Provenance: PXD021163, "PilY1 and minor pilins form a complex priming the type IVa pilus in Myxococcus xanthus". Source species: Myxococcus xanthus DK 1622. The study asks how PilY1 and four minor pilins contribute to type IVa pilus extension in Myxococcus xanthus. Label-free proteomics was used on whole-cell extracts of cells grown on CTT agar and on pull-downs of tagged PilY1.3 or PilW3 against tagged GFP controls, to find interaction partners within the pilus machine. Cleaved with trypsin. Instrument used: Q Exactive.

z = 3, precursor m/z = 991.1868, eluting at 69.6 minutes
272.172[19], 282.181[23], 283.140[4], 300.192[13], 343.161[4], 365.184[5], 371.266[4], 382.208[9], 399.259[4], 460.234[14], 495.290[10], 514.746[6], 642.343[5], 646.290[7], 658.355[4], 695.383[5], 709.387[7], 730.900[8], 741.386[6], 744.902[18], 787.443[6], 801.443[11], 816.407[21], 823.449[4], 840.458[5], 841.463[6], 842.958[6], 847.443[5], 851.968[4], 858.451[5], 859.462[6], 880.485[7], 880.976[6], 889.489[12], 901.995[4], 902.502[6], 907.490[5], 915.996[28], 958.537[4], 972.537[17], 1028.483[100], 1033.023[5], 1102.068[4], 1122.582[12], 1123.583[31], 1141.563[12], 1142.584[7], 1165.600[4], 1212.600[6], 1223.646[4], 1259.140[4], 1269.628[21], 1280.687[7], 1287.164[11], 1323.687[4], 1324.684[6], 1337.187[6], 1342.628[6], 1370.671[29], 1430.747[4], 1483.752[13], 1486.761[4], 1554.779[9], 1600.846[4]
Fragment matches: 460.234 y4 | 646.290 y6 +GE | 816.407 y8 +AV | 1028.483 y10 +PD | 514.746 y10++ | 1141.563 y11 +I | 1212.600 y12 +A | 1269.628 y13 +G | 1370.671 y14 +T | 1483.752 y15 +L | 1554.779 y16 +A | 1033.023 y20++ | 1165.600 y22++ +KH | 1287.164 y25++ +GAD | 300.192 b3 +ISV | 399.259 b4 +V | 642.343 b7 +GAD | 907.490 b9 +KH | 1280.687 b12 +PLY | 709.387 b13++ +H | 744.902 b14++ +A | 801.443 b15++ +L | 851.968 b16++ +T | 880.485 b17++ +G | 915.996 b18++ +A | 972.537 b19++ +I | 282.181 b3-H2O | 889.489 b9-H2O | 842.958 b16-H2O++ | 1324.684 b27-H2O++ | 371.266 a4 | 343.161 internal-VGAD | 695.383 internal-PLYHAL
Shortlist: {"ISVVGADKHPLYHALTGAIPDAVGEGPMR": "secure"}
PTMs: none | Monoisotopic mass: 2970.5386 Da | Error: +0.0 ppm | Bond coverage: 15 of 28 | Species: Myxococcus xanthus | Stretches of unproven order: I1-V3, G5-D7, K8-H9, P10-Y12, P20-D21, A22-V23, G24-E25, G26-R29